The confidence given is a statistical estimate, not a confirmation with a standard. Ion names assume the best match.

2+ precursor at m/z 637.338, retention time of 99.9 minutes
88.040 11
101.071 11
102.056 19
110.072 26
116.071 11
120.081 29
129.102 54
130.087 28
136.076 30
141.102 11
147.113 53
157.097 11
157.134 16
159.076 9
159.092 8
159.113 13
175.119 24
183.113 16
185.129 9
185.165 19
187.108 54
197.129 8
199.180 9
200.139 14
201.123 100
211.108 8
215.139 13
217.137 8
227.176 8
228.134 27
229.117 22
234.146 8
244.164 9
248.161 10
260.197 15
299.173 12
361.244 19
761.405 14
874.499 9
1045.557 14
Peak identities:
147.113,y1
260.197,y2
361.244,y3
1045.557,y9
229.117,b2
129.102,y1-H2O
130.087,y1-NH3
211.108,b2-H2O
88.040,a1
201.123,a2
102.056,imm(E)
Peptide call: DLDNENLVTLK
Match probability: 0.50
Other candidates: DLAYLYSSTLK - 0.40
Different peptides fit this precursor.
Neutral mass: 1272.661 Da

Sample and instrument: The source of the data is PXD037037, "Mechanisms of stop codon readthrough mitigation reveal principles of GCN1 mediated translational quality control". The study's record names Caenorhabditis elegans and Homo sapiens. Protease: trypsin. Spectra were recorded on Q Exactive HF using HCD fragmentation.